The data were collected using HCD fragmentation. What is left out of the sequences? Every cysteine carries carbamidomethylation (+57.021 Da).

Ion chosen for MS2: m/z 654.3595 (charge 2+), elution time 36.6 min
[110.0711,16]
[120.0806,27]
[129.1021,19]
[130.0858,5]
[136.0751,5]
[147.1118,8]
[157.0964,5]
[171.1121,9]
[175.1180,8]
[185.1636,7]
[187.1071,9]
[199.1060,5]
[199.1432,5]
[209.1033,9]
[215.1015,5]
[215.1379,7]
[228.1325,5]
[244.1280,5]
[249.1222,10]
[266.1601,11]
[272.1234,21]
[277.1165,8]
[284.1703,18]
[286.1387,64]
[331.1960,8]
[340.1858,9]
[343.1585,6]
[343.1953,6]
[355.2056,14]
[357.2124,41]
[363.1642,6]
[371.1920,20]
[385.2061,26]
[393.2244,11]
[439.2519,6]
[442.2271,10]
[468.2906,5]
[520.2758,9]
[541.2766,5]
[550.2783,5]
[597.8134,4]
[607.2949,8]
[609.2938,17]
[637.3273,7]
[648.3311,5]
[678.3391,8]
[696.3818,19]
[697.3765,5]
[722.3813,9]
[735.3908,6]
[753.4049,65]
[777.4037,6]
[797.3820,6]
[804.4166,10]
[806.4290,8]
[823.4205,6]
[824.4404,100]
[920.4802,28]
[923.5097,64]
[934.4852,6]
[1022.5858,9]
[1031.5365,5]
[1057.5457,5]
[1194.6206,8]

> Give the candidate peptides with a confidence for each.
{"IGDVVAGPMLAHK": "99%"}

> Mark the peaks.
110.07: imm H
129.10: y1-H2O
130.09: y1-NH3
147.11: y1
171.11: b2
187.11: int DV-CO
199.14: int VV
209.10: int AH
215.10: int DV
228.13: int VAG
266.16: y2-H2O
272.12: int GDV
284.17: y2
286.14: b3
340.19: y6-NH3²⁺
355.21: y3
357.21: a4
371.19: int GDVV
385.21: b4
468.29: y4
550.28: int PMLAH
597.81: y12²⁺
696.38: y6
753.40: y7
824.44: y8
923.51: y9
1022.59: y10
1194.62: y12

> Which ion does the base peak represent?
mz=824.4404; ion=y8; description=the last 8 residues (AGPMLAHK), charge 1+

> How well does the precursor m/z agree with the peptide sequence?
Theoretical m/z 654.3606; mass error -1.8 ppm.

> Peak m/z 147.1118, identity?
Assignment for m/z 147.1118: y1, i.e. the last residue (K), charge 1+.

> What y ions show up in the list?
y1, y2, y3, y4, y6, y7, y8, y9, y10 and y12.